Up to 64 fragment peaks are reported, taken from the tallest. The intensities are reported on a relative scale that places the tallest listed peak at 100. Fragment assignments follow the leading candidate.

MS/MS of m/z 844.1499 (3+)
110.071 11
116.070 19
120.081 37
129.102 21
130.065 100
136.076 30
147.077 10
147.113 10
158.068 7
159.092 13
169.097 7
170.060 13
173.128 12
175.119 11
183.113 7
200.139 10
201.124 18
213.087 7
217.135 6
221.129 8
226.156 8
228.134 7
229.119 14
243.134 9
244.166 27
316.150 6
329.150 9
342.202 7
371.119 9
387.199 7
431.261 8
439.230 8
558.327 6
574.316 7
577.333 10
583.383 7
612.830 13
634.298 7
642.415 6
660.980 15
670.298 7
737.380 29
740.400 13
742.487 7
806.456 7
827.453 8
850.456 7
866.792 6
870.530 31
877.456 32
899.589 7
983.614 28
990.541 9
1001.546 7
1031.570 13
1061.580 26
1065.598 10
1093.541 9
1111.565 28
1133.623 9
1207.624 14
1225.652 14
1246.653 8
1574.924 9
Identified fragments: 877.456 (y7) | 870.530 (b8) | 136.076 (imm Y) | 983.614 (b9) | 244.166 (y2) | 1061.580 (y9) | 129.102 (y1-H2O) | 201.124 (b2) | 740.400 (y6) | 173.128 (a2) | 110.071 (imm H) | 577.333 (y5) | 147.113 (y1) | 1065.598 (y19²⁺) | 990.541 (y8) | 226.156 (y2-H2O) | 439.230 (y7²⁺) | 1246.653 (y11) | 806.456 (y22³⁺) | 1001.546 (y18²⁺) | 342.202 (internal-LVE) | 183.113 (b2-H2O) | 642.415 (b6)
Rank 1: ISLSKLVEILSTNAAIHYGLYPK 0.99
Mods: none; Molecular formula: C118H192N28O33; Error: +2.8 ppm; Share of listed intensity explained: 39%; Observed mass: 2529.428 Da; Stretches of unproven order: L3-S4, V7-E8, L10-T12, N13-A14, G19-Y21

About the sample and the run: The proteins were cleaved with trypsin. Run on Orbitrap Exploris 480.